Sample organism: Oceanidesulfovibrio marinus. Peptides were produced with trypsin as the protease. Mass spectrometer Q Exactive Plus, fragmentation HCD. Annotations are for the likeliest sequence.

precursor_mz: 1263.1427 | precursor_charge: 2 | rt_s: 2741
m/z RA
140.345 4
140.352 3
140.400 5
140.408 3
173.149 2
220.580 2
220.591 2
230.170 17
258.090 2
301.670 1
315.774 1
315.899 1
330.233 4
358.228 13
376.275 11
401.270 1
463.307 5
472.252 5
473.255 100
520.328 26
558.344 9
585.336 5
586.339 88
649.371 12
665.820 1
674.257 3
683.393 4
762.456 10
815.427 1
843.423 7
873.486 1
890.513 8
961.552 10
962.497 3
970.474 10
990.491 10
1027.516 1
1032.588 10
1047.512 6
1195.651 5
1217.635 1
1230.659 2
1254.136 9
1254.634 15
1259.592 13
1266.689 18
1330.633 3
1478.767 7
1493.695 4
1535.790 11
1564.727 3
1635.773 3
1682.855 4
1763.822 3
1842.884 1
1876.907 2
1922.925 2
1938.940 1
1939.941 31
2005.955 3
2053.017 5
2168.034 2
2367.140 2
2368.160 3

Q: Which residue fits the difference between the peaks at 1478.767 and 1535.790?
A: Measured gap 57.023 versus residue mass 57.021: a match to glycine (G).

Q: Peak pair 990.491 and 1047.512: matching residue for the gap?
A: The match is glycine (G): gap 57.021, residue mass 57.021.

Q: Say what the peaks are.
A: 376.275: y1 +K(tmt), 463.307: y2 +S, 520.328: y3 +G, 649.371: y4 +E, 762.456: y5 +L, 890.513: y6 +Q, 961.552: y7 +A, 1032.588: y8 +A, 1195.651: y9 +Y, 1266.689: y10 +A, 1478.767: y12 +PD, 1535.790: y13 +G, 1682.855: y14 +F, 1842.884: y15 +C(cam), 1939.941: y16 +P, 970.474: y16 2+, 2053.017: y17 +I, 2168.034: y18 +D, 358.228: b1 +(tmt)-Q, 473.255: b2 +D, 586.339: b3 +I, 683.393: b4 +P, 843.423: b5 +C(cam), 990.491: b6 +F, 1047.512: b7 +G, 1259.592: b9 +PD, 1330.633: b10 +A, 1493.695: b11 +Y, 1564.727: b12 +A, 1635.773: b13 +A, 1763.822: b14 +Q, 1876.907: b15 +L, 2005.955: b16 +E, 873.486: y6-NH3, 1922.925: y16-NH3, 330.233: a1, 558.344: a3, 815.427: a5, 962.497: a6, 1254.136: parent-H2O 2+, 1254.634: parent-NH3 2+, 258.090: int. PC(cam), 674.257: int. PC(cam)FGPD, 230.170: whole tag

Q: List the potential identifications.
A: (tmt)-QDIPC(cam)FGPDAYAAQLEGSK(tmt)
Match probability: 99%

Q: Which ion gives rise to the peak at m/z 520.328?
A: The peak at m/z 520.328 is y3: the last 3 residues (GSK), charge 1+.